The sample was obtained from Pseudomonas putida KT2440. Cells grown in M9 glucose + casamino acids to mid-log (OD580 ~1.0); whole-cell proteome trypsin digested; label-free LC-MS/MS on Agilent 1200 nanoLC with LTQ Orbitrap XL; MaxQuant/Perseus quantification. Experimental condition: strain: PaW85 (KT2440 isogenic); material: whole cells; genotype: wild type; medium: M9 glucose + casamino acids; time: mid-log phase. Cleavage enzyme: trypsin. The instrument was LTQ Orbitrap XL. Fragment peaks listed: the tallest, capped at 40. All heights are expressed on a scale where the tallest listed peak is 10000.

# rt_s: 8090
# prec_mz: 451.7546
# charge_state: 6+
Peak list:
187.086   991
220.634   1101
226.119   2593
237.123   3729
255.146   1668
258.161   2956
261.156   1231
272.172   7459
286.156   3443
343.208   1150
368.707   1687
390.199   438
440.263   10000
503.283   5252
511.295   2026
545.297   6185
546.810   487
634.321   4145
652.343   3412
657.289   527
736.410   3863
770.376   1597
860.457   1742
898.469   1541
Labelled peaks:
y2 +PR	272.17
y3 +A	343.21
y4 +P	440.26
y4++	220.63
y5 +A	511.30
y7 +PQ	736.41
y7++	368.71
y15+++	545.30
b2 +VW	286.16
b7	860.46
y2-NH3	255.15
a2	258.16
internal-PQ	226.12
First choice: VWIFKGEVIGGRQEELKPQAPAPR [0.90]
Modified residues: none | Monoisotopic mass: 2704.4813 Da | Precursor mass error: +1.0 ppm | Share of listed intensity explained: 66% | Measured neutral mass: 2704.484 Da | Residues the ladder does not order: V1-W2, I3-E7, V8-I9, G10-K17, P18-Q19, P23-R24